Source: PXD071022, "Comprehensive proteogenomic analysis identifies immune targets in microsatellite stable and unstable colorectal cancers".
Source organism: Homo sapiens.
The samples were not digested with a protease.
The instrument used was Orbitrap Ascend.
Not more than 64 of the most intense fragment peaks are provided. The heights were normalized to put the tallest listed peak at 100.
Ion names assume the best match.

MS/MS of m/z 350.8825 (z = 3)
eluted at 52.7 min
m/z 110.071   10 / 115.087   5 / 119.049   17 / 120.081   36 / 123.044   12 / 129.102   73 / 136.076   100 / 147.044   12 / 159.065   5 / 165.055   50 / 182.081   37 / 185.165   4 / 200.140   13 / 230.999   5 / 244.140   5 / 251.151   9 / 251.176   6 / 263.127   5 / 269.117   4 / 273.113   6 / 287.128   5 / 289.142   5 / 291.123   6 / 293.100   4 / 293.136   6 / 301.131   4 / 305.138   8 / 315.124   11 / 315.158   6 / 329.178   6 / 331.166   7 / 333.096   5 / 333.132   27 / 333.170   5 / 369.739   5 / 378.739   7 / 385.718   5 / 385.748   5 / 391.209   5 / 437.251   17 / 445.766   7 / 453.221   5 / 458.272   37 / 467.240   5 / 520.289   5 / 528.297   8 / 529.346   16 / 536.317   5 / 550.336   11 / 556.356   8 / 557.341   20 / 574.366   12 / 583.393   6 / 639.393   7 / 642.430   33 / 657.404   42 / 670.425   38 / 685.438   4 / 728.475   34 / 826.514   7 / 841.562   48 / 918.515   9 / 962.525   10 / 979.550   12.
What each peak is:
y1 +Y: 182.081
y4 +RVL: 550.336
b2 +AK: 200.140
b6: 657.404
b7^2 +V: 378.739
b6-18: 639.393
b7-18^2: 369.739
STLR internal: 458.272
immonium Y: 136.076
Best match: AKSTLRVLY
Certainty: 0.99
Modified residues: none | Elemental formula: C48H83N13O13 | Monoisotopic mass: 1049.6233 Da | Precursor error: +2.2 ppm | Share of listed intensity explained: 27% | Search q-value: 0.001 | Protein match: Gamma-parvin (PARVG, Q9HBI0) | Residues: 302-310 | Protein's organism: Homo sapiens | Precursor neutral mass: 1049.626 Da | Stretches of unproven order: A1-K2, S3-L5